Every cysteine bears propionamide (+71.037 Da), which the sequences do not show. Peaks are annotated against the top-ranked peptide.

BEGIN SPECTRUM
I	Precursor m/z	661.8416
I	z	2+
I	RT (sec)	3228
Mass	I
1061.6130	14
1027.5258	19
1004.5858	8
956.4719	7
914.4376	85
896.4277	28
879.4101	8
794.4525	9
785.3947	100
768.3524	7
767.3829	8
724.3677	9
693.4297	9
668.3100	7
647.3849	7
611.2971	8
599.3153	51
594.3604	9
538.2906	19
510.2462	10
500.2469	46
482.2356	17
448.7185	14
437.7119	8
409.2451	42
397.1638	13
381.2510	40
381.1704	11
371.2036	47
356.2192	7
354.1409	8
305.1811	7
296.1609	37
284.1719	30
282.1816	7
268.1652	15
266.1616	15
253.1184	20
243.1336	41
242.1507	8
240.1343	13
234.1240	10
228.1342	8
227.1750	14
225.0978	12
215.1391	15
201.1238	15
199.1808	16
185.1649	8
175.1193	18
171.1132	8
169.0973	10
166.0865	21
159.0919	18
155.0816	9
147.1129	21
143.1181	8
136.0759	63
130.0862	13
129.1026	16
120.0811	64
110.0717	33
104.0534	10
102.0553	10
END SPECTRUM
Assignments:
147.1129,y1 +K
284.1719,y2 +H
371.2036,y3 +S
500.2469,y4 +E
599.3153,y5 +V
785.3947,y6 +W
914.4376,y7 +E
1027.5258,y8 +L
296.1609,b3 +[Gln->pyro-Glu]-QAL
409.2451,b4 +L
538.2906,b5 +E
724.3677,b6 +W
129.1026,y1-H2O
130.0862,y1-NH3
266.1616,y2-H2O
482.2356,y4-H2O
767.3829,y6-H2O
896.4277,y7-H2O
448.7185,y7-H2O^2+
155.0816,a2
268.1652,a3
381.2510,a4
199.1808,internal-LL-CO
215.1391,internal-LE-CO
225.0978,internal-SH
227.1750,internal-LL
243.1336,internal-LE
354.1409,internal-ESH
356.2192,internal-LLE
102.0553,E immonium
110.0717,H immonium
159.0919,W immonium
Best candidate: [Gln->pyro-Glu]-QALLEWVESHK (firm, 99%)
Mods: cyclisation to pyroglutamate on the N-terminus
Calculated monoisotopic mass: 1321.6667 Da
Precursor error: +1.5 ppm
Share of listed intensity explained: 66%
Neutral mass: 1321.669 Da

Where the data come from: Digestion: trypsin. Instrument: Q Exactive.